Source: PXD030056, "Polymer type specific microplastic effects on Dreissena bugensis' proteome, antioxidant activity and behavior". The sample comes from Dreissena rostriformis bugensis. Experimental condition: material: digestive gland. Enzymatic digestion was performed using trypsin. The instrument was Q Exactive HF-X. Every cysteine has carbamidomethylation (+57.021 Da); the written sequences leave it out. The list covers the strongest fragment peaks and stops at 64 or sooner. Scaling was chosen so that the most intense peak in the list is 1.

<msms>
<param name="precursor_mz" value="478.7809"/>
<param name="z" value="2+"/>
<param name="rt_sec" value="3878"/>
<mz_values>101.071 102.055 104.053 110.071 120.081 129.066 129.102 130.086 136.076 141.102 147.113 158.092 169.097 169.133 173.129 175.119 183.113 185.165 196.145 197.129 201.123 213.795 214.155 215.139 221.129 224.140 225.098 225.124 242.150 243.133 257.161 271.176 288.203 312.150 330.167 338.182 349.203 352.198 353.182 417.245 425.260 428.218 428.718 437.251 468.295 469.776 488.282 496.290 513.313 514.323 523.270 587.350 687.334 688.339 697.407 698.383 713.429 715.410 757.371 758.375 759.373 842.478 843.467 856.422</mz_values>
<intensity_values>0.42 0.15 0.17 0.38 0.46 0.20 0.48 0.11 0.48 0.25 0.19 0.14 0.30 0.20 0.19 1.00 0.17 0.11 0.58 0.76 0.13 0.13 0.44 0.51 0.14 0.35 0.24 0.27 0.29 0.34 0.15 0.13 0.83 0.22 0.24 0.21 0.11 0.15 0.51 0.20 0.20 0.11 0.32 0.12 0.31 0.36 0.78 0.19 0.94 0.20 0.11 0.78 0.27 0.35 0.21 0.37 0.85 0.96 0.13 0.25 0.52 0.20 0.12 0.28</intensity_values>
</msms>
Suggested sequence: QLQVAELR
Reliability: 0.99
Modifications: none | Formula: C41H73N13O13 | Theoretical neutral mass: 955.5451 Da | Precursor error: +2.3 ppm | Intensity explained: 39% | Bond coverage: 6 of 7 | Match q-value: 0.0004 | Protein: Rootletin-like coiled-coil domain-containing protein (DPMN_119769, A0A9D4GJU7) | Protein positions: 442-449 | Precursor neutral mass: 955.547 Da | Residues the ladder does not order: Q1-L2
Explained peaks: 175.119: y1, 288.203: y2, 417.245: y3, 488.282: y4, 587.350: y5, 715.410: y6, 242.150: b2, 158.092: y1-NH3, 271.176: y2-NH3, 698.383: y6-NH3, 349.203: y6-H2O 2+, 224.140: b2-H2O, 225.124: b2-NH3, 352.198: b3-H2O, 353.182: b3-NH3, 101.071: a1, 214.155: a2, 469.776: parent-H2O 2+, 102.055: Imm-E